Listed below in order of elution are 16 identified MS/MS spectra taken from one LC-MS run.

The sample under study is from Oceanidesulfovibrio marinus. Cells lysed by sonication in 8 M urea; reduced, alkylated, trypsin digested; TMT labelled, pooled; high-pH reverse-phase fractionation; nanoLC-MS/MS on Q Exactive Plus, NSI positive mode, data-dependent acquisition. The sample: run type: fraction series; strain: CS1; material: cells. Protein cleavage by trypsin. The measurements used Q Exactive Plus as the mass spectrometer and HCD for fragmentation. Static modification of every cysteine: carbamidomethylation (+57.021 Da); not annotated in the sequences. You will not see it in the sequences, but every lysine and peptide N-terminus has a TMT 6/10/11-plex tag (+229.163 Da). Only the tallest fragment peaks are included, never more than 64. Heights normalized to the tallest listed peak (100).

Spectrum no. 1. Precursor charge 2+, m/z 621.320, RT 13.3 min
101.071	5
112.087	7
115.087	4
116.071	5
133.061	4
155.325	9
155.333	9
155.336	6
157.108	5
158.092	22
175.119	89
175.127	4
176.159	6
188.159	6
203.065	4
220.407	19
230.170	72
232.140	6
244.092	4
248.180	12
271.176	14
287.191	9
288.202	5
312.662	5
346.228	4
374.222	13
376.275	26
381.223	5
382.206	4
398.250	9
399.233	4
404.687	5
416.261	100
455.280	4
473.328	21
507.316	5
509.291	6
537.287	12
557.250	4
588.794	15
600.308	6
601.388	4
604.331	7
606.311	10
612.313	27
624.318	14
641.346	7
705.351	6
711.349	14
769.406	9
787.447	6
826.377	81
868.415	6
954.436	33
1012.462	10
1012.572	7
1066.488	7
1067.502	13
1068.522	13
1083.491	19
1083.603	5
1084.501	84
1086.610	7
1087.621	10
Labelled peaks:
Q immonium	101.071
R-NH3 immonium	112.087
y1-H2O	157.108
y1-NH3	158.092
y1	175.119
int(SD)	203.065
intact tag	230.170
int(DQ)	244.092
y2-NH3	271.176
b1	287.191
y2	288.202
a2	346.228
b2	374.222
y3-H2O	398.250
y3-NH3	399.233
y3	416.261
a3	509.291
b3	537.287
y5-H2O	600.308
b4-H2O	606.311
precursor-H2O++	612.313
b4	624.318
y6	705.351
b5	711.349
b6	826.377
y7	868.415
b7	954.436
What it could be:
#1 GSYSSDQLR (99%)
From protein: DUF72 domain-containing protein (DQK91_03540, A0A6P1ZLC4); Position in protein: 164-172; Taxon: Oceanidesulfovibrio marinus; Neutral mass: 1240.625 Da

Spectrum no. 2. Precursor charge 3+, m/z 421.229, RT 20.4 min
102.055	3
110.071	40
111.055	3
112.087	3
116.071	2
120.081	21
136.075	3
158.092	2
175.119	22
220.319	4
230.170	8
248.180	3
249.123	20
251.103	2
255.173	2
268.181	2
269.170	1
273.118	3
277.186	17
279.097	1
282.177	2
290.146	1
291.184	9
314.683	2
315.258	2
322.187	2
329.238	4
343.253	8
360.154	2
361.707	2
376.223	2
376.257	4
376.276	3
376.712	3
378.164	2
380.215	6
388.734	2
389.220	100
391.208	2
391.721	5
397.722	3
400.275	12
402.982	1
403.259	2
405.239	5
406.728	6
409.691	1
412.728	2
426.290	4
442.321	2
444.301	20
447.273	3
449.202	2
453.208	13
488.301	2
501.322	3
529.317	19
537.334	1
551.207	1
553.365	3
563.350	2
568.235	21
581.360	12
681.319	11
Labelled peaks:
H immonium	110.071
R-NH3 immonium	112.087
Y immonium	136.075
y1-NH3	158.092
y1	175.119
intact tag	230.170
y2-NH3	273.118
b3-H2O++	282.177
y2	290.146
b3++	291.184
a1	315.258
b1	343.253
b5++	405.239
y6++	409.691
b2-H2O	426.290
b2	444.301
y3	453.208
y4-NH3	551.207
a3	553.365
b3-H2O	563.350
y4	568.235
b3	581.360
y5	681.319
What it could be:
#1 LTHIDYDR (99%)
Neutral mass: 1260.665 Da

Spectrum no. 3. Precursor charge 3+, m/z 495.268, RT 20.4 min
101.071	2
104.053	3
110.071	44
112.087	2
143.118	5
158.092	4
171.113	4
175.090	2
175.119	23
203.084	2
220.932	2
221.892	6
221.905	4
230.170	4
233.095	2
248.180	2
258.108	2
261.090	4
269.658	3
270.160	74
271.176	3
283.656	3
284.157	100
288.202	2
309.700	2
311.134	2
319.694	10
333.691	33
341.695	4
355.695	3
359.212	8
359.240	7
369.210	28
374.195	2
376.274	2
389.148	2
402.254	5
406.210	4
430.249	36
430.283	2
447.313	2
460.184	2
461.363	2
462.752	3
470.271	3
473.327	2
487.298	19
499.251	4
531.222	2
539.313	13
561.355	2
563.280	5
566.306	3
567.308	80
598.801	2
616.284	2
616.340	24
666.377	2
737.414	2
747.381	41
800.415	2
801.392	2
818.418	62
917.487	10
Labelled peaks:
Q immonium	101.071
M immonium	104.053
H immonium	110.071
R-NH3 immonium	112.087
int(VA-CO)	143.118
y1-NH3	158.092
int(VA)	171.113
int(AM-CO)	175.090
y1	175.119
int(AM)	203.084
intact tag	230.170
int(ME-CO)	233.095
int(EQ)	258.108
int(ME)	261.090
y2-NH3	271.176
b3++	284.157
y2	288.202
b4++	333.691
b1	359.212
y3	359.240
b5++	369.210
y6++	374.195
int(MEQ)	389.148
a2	402.254
b2	430.249
int(AMEQ)	460.184
y4-NH3	470.271
y4	487.298
b7++	499.251
a3	539.313
b8++	563.280
b3	567.308
b9++	598.801
y5	616.340
b4	666.377
b5	737.414
y6	747.381
y7-NH3	801.392
y7	818.418
y8	917.487
What it could be:
#1 EAHVAMEQALR (99%)
From protein: 1,4-dihydroxy-6-naphtoate synthase (mqnD, A0ABX6NHB3); Position in protein: 202-212; Taxon: Oceanidesulfovibrio marinus; Neutral mass: 1482.782 Da

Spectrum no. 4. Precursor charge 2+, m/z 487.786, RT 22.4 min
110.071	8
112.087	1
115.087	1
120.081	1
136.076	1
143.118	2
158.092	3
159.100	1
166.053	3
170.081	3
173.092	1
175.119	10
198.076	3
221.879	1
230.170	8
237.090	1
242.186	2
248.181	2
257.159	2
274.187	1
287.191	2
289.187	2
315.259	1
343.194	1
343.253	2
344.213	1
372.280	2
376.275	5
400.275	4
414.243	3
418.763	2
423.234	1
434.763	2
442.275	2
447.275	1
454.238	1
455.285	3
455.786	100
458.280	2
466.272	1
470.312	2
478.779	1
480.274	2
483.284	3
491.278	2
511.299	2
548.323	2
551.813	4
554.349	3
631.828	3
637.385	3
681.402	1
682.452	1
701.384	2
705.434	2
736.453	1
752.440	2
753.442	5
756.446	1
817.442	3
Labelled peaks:
R-NH3 immonium	112.087
y1-NH3	158.092
y1	175.119
intact tag	230.170
y2-NH3	257.159
y2	274.187
b1	287.191
a2	372.280
b2	400.275
y4-CH4SO	414.243
precursor-CH4SO++	455.786
precursor-H2O++	478.779
y5-CH4SO	511.299
b4	554.349
b5-CH4SO	637.385
b5	701.384
b6-CH4SO	736.453
What it could be:
#1 GLPGM(ox)VR (90%)
Neutral mass: 973.557 Da

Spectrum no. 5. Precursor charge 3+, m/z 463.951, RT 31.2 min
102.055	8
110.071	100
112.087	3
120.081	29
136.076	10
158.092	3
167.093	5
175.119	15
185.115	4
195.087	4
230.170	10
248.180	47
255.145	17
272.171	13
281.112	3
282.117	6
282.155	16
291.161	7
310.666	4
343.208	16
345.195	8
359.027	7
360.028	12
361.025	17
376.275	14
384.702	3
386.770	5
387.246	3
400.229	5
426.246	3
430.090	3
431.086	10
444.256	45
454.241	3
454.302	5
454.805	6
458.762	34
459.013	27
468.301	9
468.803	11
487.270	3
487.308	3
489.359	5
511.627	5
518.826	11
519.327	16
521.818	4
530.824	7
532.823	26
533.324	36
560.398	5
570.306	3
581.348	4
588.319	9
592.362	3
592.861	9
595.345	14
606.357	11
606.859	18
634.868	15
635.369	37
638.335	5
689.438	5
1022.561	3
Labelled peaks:
E immonium	102.055
intact tag	230.170
y1	376.275
b2	487.270
y2	489.359
y3	560.398
b3-H2O	570.306
b3	588.319
y4	689.438
What it could be:
#1 EQTIEALK (90%)
From protein: Restriction endonuclease subunit R (E8L03_10900, A0ABX6NGR6); Position in protein: 104-111; Taxon: Oceanidesulfovibrio marinus; Neutral mass: 1388.831 Da

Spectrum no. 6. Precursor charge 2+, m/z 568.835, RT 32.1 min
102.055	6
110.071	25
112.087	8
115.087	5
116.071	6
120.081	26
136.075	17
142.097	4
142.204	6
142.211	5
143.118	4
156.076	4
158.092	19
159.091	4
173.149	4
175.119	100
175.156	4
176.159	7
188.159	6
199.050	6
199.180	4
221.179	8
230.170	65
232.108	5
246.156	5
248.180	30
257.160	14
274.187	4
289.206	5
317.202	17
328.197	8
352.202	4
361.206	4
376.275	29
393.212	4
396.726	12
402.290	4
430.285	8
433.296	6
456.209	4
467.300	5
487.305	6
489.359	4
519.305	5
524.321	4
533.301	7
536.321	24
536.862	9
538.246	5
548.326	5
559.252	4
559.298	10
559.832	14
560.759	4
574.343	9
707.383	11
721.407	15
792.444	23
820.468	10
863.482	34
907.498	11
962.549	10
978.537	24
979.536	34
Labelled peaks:
R-NH3 immonium	112.087
F immonium	120.081
y1-NH3	158.092
y1	175.119
intact tag	230.170
y2-NH3	257.160
y2	274.187
a1	289.206
b1	317.202
y3-NH3	328.197
b3	487.305
precursor-H2O++	559.832
b4	574.343
b5	721.407
b6	792.444
y8	820.468
b7	863.482
b8	962.549
What it could be:
#1 SAVSFAAVR (99%)
From protein: AmmeMemoRadiSam system protein B (amrB, A0A6P1ZGF9); Position in protein: 416-424; Taxon: Oceanidesulfovibrio marinus; Neutral mass: 1135.655 Da

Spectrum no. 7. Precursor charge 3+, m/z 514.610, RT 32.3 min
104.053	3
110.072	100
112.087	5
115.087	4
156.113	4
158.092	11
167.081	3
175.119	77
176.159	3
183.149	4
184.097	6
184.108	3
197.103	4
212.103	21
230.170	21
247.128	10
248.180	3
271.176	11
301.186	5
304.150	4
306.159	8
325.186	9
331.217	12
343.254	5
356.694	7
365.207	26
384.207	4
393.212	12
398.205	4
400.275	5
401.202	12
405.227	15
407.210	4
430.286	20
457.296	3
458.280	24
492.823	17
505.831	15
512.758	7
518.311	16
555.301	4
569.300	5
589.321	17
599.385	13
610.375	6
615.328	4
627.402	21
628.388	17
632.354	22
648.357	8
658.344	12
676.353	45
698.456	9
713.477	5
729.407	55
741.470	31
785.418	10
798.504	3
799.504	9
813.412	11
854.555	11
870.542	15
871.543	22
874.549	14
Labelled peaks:
M immonium	104.053
H immonium	110.072
R-NH3 immonium	112.087
y1-NH3	158.092
y1	175.119
int(PN-CO)	184.108
int(PN)	212.103
intact tag	230.170
y2	306.159
int(PNI)	325.186
b1	343.254
y6-NH3++	356.694
y6++	365.207
b5-H2O++	398.205
y3	405.227
b5++	407.210
a2	430.286
b2	458.280
b7++	512.758
y4	518.311
b8++	569.300
b3	589.321
y5-NH3	615.328
y5	632.354
a4	648.357
b4-H2O	658.344
b4	676.353
y6	729.407
a5	785.418
b5	813.412
What it could be:
#1 IDMSHPNIVMR (99%)
From protein: Glutamine--tRNA ligase (glnS, A0ABX6NML9); Position in protein: 181-191; Taxon: Oceanidesulfovibrio marinus; Neutral mass: 1540.808 Da

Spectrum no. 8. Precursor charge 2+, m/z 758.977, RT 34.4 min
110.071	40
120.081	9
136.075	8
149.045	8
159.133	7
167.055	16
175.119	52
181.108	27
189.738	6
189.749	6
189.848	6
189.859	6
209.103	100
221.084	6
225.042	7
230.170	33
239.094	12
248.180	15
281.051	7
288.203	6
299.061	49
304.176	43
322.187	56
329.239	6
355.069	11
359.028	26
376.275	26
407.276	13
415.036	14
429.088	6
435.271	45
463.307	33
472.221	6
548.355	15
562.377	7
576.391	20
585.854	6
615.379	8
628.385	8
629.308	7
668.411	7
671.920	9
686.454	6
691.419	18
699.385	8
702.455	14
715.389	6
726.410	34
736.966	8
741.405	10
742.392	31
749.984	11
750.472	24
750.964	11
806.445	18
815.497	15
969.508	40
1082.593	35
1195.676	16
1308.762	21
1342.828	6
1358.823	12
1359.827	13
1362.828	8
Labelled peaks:
y1	175.119
intact tag	230.170
y2	288.203
b7++	615.379
b8++	671.920
y6	686.454
b2	702.455
y7	815.497
b8	1342.828
What it could be:
#1 KDELLTAIR (90%)
From protein: Carbamoyl phosphate synthase large chain (carB, A0ABX6NID7); Position in protein: 428-436; Taxon: Oceanidesulfovibrio marinus; Neutral mass: 1515.939 Da

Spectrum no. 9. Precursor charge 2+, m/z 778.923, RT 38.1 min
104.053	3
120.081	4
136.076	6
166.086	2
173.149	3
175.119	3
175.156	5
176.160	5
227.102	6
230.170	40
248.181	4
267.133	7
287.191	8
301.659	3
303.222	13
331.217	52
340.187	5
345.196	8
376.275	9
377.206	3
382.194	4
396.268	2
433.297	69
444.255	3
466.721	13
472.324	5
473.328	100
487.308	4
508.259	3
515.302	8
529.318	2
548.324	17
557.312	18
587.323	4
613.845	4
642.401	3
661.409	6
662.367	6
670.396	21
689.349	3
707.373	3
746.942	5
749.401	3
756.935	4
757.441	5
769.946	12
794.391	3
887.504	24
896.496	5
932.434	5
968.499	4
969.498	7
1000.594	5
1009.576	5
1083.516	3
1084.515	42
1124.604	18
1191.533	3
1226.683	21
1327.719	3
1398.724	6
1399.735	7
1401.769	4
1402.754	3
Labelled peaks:
F immonium	120.081
Y immonium	136.076
intact tag	230.170
b1	345.196
y1	376.275
y2	473.328
a3	487.308
b3	515.302
b4	662.367
b5	749.401
b8	1084.515
What it could be:
#1 DGLFSGYDPK (99%)
From protein: Formate dehydrogenase-N subunit alpha (fdnG, A0ABX6NIA5); Position in protein: 312-321; Taxon: Oceanidesulfovibrio marinus; Neutral mass: 1555.831 Da

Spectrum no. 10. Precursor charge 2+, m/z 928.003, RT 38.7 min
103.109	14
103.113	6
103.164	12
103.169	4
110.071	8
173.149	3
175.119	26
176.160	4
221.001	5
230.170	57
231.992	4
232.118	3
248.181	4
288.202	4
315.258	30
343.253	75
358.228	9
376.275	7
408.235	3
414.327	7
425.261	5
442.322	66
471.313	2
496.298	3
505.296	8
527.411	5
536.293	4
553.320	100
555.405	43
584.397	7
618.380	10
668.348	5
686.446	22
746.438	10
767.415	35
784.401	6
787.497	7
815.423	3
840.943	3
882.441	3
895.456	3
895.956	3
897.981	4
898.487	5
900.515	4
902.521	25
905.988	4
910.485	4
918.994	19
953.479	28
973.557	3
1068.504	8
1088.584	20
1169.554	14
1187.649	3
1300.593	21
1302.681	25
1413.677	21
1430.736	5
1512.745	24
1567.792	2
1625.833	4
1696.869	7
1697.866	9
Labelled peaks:
H immonium	110.071
y1	175.119
intact tag	230.170
y2	288.202
a1	315.258
b1	343.253
y3-NH3	408.235
a2	414.327
y3	425.261
b2	442.322
y4	496.298
a3	527.411
y5-NH3	536.293
y5	553.320
b3	555.405
y6	668.348
b4	686.446
y7	767.415
b13++	784.401
b5	787.497
b14++	840.943
y8	882.441
b6	902.521
precursor-H2O++	918.994
y9	953.479
b7	973.557
y10	1068.504
b8	1088.584
y11	1169.554
b9	1187.649
y12	1300.593
b10	1302.681
y13	1413.677
b12	1430.736
y14	1512.745
b13	1567.792
What it could be:
#1 IVIMTDADVDGAHIR (99%)
From protein: DNA gyrase subunit B (gyrB, A0A6P1ZNB8); Position in protein: 493-507; Taxon: Oceanidesulfovibrio marinus; Neutral mass: 1853.991 Da

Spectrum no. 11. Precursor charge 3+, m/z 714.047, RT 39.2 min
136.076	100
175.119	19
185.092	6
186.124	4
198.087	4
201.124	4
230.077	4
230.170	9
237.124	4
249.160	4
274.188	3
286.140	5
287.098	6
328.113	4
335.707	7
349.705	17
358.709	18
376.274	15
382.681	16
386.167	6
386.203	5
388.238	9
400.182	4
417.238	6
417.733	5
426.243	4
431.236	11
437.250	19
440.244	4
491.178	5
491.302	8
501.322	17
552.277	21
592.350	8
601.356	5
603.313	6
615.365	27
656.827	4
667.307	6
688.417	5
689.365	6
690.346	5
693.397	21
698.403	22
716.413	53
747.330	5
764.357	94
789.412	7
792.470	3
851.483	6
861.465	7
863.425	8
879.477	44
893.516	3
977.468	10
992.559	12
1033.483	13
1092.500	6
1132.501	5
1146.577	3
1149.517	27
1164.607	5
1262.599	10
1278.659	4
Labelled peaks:
intact tag	230.170
y1	376.274
y2	491.302
y3	592.350
b4	603.313
b5	690.346
y4	693.397
b6	789.412
y5	792.470
y6	893.516
b8	1033.483
b9	1146.577
What it could be:
#1 GQGMSVEDLTTVTTDK (90%)
From protein: Glycine--tRNA ligase beta subunit (glyS, A0A6M4X901); Position in protein: 94-109; Taxon: Oceanidesulfovibrio marinus; Neutral mass: 2139.119 Da

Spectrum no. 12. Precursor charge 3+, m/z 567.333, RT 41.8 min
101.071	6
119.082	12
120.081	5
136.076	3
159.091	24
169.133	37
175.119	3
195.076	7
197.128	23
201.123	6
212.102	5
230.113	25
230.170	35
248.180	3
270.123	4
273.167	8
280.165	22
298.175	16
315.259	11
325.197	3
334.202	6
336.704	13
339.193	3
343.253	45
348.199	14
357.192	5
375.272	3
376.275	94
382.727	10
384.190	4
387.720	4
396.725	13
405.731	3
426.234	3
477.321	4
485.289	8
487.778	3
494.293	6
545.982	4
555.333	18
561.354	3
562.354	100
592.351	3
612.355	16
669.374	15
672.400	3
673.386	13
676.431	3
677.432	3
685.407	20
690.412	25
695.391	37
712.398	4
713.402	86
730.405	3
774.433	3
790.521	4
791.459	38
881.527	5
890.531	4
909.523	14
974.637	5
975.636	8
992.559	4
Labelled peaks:
Q immonium	101.071
W immonium	159.091
int(PV-CO)	169.133
int(PV)	197.128
int(VT)	201.123
int(TQ-H2O)	212.102
int(TQ)	230.113
intact tag	230.170
y2-NH3++	273.167
int(TPV-H2O)	280.165
int(TPV)	298.175
a1	315.259
b1	343.253
y1	376.275
y4-NH3++	387.720
int(PVTQ)	426.234
y6-H2O++	485.289
y6++	494.293
b3	555.333
y2	562.354
b4	612.355
y3-H2O	672.400
y3-NH3	673.386
a5	685.407
y3	690.412
b5-H2O	695.391
b5	713.402
y4-NH3	774.433
y4	791.459
a7	881.527
y5	890.531
b7	909.523
b8-H2O	992.559
What it could be:
#1 LPDGTPVTQWK (99%)
From protein: Aminopeptidase (DQK91_10095, A0A6P1ZL25); Position in protein: 174-184; Taxon: Oceanidesulfovibrio marinus; Neutral mass: 1698.977 Da

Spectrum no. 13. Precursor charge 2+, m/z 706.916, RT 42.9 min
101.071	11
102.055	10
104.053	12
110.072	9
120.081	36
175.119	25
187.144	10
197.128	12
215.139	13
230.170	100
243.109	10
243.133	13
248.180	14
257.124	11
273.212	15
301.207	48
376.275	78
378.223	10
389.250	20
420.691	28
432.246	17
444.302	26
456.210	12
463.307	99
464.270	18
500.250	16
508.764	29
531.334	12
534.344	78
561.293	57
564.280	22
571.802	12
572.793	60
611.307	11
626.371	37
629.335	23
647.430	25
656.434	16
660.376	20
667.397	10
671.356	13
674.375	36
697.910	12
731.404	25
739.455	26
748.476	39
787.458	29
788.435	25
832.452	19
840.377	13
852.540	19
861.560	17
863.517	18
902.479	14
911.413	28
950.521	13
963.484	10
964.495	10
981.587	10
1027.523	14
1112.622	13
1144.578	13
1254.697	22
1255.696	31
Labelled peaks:
E immonium	102.055
M immonium	104.053
intact tag	230.170
a1	273.212
b1	301.207
y1	376.275
b2	432.246
y2	463.307
b3	561.293
y3	626.371
b4	674.375
precursor-H2O++	697.910
y4	739.455
b5	787.458
y5	852.540
b6	950.521
y6	981.587
y7	1112.622
What it could be:
#1 AMELLYSK (99%)
From protein: Trigger factor (tig, A0A6P1ZGE1); Position in protein: 415-422; Taxon: Oceanidesulfovibrio marinus; Neutral mass: 1411.817 Da
Probable co-eluting peptide: AYM(ox)NDALEMTGLGDTIR, charge 3, m/z 706.02; its peaks: y1 175.119, y3 389.250, b2 464.270, b3 611.307, y7 731.404, y8 832.452, b5 840.377, b6 911.413

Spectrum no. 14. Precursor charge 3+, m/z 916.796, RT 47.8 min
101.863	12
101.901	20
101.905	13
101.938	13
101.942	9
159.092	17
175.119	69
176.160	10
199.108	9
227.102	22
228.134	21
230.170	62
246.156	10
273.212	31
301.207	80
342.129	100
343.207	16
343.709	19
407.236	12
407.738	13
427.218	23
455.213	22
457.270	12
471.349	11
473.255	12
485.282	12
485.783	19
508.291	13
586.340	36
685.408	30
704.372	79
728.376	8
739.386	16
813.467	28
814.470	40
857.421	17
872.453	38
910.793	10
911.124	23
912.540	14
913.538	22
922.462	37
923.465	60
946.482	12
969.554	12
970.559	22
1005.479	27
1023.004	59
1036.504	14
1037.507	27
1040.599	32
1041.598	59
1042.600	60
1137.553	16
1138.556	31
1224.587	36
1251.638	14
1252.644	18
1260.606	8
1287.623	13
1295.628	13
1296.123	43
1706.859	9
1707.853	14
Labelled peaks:
W immonium	159.092
y1	175.119
intact tag	230.170
a1	273.212
b1	301.207
y5	704.372
b5	728.376
y9++	739.386
b6	857.421
b11++	872.453
precursor-H2O+++	910.793
precursor-NH3+++	911.124
y12++	946.482
y7	1005.479
b13++	1023.004
y17++	1224.587
b17++	1287.623
What it could be:
#1 APNSEEWVEKDWDWTLER (90%)
Neutral mass: 2747.366 Da
Probable co-eluting peptide: DGAIVQVGAPEDILTNPSTEYVAR, charge 3, m/z 915.48; its peaks: y2 246.156, b3 473.255, y4 508.291, b4 586.340, b5 685.408, b6 813.467, b7 912.540, y8 922.462, b8 969.554, y9 1036.504, b9 1040.599, y10 1137.553

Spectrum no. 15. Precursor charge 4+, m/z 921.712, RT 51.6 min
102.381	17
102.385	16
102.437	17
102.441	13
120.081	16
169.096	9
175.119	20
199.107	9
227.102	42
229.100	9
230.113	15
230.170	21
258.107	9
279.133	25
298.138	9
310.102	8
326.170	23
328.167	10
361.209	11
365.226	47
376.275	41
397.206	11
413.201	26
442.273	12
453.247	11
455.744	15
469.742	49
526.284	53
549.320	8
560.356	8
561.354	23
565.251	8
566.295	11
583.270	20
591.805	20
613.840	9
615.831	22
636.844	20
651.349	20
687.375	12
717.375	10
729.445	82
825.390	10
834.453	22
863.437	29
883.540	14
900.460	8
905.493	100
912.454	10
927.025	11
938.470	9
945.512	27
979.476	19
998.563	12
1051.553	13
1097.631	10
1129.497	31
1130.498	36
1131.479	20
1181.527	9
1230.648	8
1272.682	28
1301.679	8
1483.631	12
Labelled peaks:
F immonium	120.081
intact tag	230.170
int(AAD)	258.107
int(APE)	298.138
int(PEV)	326.170
int(PMV)	328.167
y5++	365.226
y1	376.275
int(APEV)	397.206
int(VSEP)	413.201
y3	561.354
int(PEVAAD)	583.270
y10++	636.844
y5	729.445
b6	834.453
b7	905.493
y7	945.512
b10	1230.648
y10	1272.682
b11	1301.679
What it could be:
#1 AVADTFAPEVAADM(ox)GGGFTQETPMVSEPAGQK (90%)
Neutral mass: 3682.819 Da

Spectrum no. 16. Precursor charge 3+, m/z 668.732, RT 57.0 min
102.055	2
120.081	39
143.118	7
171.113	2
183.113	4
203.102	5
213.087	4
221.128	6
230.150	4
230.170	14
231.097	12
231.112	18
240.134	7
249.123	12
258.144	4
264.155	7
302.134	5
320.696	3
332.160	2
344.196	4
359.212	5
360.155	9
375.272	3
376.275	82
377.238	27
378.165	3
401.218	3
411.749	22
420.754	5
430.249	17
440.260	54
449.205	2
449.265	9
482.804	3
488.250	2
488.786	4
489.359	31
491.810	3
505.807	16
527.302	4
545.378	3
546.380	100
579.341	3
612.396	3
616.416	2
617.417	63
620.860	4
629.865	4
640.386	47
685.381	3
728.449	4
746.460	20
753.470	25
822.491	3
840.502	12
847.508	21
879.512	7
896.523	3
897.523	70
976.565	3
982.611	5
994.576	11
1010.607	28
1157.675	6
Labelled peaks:
E immonium	102.055
F immonium	120.081
int(GI-CO)	143.118
int(GI)	171.113
int(TE-CO)	203.102
int(TE-H2O)	213.087
int(FT-CO)	221.128
intact tag	230.170
int(TE)	231.097
int(FT-H2O)	231.112
int(LSG-H2O)	240.134
int(FT)	249.123
int(LSG)	258.144
int(TEA)	302.134
b1	359.212
int(FTE-H2O)	360.155
y1	376.275
int(FTE)	378.165
b2	430.249
int(FTEA)	449.205
y7-H2O++	488.786
y2	489.359
b3	527.302
y3	546.380
y4	617.417
b4	640.386
y5-H2O	728.449
y5	746.460
b5	753.470
b6-H2O	822.491
b6	840.502
y6	847.508
b7-H2O	879.512
b7	897.523
y7-H2O	976.565
a8	982.611
y7	994.576
b8	1010.607
b9	1157.675
What it could be:
#1 EAPILSGIFTEAGLK (99%)
From protein: Glutamate synthase (DQK91_01375, A0A6P1ZLE9); Position in protein: 50-64; Taxon: Oceanidesulfovibrio marinus; Neutral mass: 2003.174 Da